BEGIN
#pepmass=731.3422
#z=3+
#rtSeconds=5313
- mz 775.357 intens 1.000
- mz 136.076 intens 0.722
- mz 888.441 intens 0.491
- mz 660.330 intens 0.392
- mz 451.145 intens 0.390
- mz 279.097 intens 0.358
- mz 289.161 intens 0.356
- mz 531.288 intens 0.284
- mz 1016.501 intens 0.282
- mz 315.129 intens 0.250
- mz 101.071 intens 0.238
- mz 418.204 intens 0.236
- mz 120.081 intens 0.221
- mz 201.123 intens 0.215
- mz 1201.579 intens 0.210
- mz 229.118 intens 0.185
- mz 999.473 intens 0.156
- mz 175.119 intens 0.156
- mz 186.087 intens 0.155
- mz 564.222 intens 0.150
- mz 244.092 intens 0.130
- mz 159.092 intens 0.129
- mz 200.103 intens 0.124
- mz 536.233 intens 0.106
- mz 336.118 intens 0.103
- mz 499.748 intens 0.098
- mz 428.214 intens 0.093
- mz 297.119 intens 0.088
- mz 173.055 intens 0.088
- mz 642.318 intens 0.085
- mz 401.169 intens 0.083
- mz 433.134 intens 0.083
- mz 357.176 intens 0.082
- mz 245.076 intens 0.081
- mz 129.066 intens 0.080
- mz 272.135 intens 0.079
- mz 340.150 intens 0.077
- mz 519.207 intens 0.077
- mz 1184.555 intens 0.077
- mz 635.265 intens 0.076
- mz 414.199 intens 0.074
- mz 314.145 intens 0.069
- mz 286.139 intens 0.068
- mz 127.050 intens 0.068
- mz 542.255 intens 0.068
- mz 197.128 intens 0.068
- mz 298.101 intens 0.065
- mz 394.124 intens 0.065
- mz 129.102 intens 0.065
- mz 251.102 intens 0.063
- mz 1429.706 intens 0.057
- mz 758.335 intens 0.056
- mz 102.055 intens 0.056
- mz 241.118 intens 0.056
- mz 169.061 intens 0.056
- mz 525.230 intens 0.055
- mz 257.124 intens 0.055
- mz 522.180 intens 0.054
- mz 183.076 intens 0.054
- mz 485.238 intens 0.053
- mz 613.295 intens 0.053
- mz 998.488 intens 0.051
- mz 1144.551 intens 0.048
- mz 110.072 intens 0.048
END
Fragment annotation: 101.071 imm. Q | 102.055 imm. E | 136.076 imm. Y | 173.055 b2 | 175.119 y1 | 186.087 internal GQ | 200.103 internal AQ | 201.123 internal DI-CO | 229.118 internal DI | 244.092 internal QD | 245.076 internal DE | 251.102 internal DY-CO | 257.124 internal QQ | 272.135 y2-NH3 | 279.097 internal DY | 286.139 internal DLG | 289.161 y2 | 314.145 internal GQQ | 315.129 internal AQD | 336.118 b3 | 357.176 internal QDL | 394.124 internal DYD | 414.199 internal QDLG | 418.204 y3 | 428.214 internal DIAQ | 433.134 b4-H2O | 451.145 b4 | 485.238 internal QQID | 499.748 y8-H2O^2+ | 531.288 y4 | 635.265 b6 | 642.318 y5-H2O | 660.330 y5 | 758.335 y6-NH3 | 775.357 y6 | 888.441 y7 | 998.488 y8-H2O | 999.473 y8-NH3 | 1016.501 y8 | 1144.551 y9 | 1184.555 y10-NH3 | 1201.579 y10
Best hit: GDYDIAQDLGQQIDELENR
Assignment confidence: 99%
Mods: none
Calculated monoisotopic mass: 2191.0029 Da
Cleavages seen: 14 of 18
Residues whose order the peaks leave open: G1-D2, I5-A6, Q7-L9

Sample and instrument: The sample analysed here came from Drosophila melanogaster. Digestion was done with trypsin. Instrument: Q Exactive (fragmentation by HCD).